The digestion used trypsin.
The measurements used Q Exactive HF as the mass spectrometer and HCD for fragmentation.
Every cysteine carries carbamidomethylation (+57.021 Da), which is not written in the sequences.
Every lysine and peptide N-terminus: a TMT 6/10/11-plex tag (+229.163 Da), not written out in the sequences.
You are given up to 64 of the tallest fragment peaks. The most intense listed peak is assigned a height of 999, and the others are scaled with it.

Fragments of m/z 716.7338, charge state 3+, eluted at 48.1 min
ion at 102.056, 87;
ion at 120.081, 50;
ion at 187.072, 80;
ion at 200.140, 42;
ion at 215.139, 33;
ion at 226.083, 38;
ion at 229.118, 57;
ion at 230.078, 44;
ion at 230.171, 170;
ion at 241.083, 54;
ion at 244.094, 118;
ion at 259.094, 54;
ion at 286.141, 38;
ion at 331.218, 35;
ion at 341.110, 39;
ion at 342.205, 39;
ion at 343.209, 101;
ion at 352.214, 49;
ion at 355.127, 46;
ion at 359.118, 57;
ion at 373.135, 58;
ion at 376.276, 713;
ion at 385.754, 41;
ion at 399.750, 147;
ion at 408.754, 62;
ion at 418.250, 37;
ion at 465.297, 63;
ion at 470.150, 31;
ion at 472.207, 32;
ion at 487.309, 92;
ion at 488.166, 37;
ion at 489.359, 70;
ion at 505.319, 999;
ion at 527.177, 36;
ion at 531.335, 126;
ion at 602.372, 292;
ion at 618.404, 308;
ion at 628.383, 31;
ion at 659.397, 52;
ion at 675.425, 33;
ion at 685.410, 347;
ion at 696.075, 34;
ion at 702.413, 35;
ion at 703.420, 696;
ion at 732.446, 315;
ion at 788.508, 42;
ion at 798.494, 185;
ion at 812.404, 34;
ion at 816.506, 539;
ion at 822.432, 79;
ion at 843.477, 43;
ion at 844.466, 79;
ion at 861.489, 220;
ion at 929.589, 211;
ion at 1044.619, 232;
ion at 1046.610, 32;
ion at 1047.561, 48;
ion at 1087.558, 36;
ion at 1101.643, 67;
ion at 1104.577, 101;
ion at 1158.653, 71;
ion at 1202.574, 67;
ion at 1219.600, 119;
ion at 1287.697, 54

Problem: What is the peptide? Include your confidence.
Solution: TSLATILDGGEENLEK
Conf.: 99%

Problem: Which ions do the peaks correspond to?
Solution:
- y2, 505.319
- y1, 376.276
- b5, 703.420
- b6, 816.506
- b5-H2O, 685.410
- y4, 732.446
- y3, 618.404
- b4, 602.372
- b8, 1044.619
- y5, 861.489
- b7, 929.589
- b6-H2O, 798.494
- intact tag, 230.171
- b3, 531.335
- y9, 1219.600
- internal EN, 244.094
- y8, 1104.577
- y2-H2O, 487.309
- E immonium, 102.056
- internal GE, 187.072
- y5-NH3, 844.466
- b10, 1158.653
- y9-NH3, 1202.574
- b9, 1101.643
- internal EEN, 373.135
- internal DGGE, 359.118
- internal LD, 229.118
- b11, 1287.697
- internal EE, 259.094
- internal EE-H2O, 241.083
- y7, 1047.561
- internal EEN-H2O, 355.127
- internal DGG, 230.078
- y5-H2O, 843.477
- a6, 788.508
- internal ILD, 342.205
- internal LDG, 286.141
- internal EN-H2O, 226.083
- b2, 418.250
- y8-NH3, 1087.558
- b1, 331.218
- a5, 675.425
- internal TI, 215.139

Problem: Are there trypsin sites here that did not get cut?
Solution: No, none.

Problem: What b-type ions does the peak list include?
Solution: b1, b2, b3, b4, b5, b6, b7, b8, b9, b10 and b11.